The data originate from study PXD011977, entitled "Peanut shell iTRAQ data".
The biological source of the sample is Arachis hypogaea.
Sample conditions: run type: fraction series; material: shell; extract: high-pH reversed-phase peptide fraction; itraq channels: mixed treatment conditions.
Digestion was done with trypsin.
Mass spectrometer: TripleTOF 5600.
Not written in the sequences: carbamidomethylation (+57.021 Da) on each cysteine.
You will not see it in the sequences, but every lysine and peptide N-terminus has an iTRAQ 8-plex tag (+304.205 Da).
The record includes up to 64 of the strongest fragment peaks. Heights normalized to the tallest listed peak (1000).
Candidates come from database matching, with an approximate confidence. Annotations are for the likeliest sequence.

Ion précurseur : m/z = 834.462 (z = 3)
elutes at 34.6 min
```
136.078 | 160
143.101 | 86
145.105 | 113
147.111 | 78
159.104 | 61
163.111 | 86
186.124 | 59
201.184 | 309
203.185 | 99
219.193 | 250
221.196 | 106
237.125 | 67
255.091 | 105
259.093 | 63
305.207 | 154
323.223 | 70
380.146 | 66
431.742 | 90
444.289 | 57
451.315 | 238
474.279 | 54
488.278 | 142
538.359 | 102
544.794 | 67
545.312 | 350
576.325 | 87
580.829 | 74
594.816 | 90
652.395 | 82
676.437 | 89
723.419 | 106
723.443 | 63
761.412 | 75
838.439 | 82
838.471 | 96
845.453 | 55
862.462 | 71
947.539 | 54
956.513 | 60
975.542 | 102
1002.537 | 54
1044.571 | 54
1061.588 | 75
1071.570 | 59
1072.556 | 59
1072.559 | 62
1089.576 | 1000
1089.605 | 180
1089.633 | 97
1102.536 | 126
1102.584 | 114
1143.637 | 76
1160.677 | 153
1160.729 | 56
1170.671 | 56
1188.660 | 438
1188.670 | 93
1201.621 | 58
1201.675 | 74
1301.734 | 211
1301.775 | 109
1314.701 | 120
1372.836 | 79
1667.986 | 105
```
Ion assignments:
451.315,y1+ +K
538.359,y2+ +S
652.395,y3+ +N
723.419,y4+ +A
838.471,y5+ +D
1102.584,y7+ +TY
1201.621,y8+ +V
1314.701,y9+ +L
1071.570,b7-NH3+
1170.671,b8-NH3+
136.078,imm. Y
Leading candidate: RNGQTLNVLVTYDANSK [99%]
Mods: only the fixed ones | Molecular formula: C94[13C]14H181N31[15N]2O34 | Bonds covered: 8 of 16 | From protein: Mannose/glucose-binding lectin (B4UWC8) | Residues: 193-209 | Protein's organism: Arachis hypogaea | Order not shown by the fragments: R1-V8, T11-Y12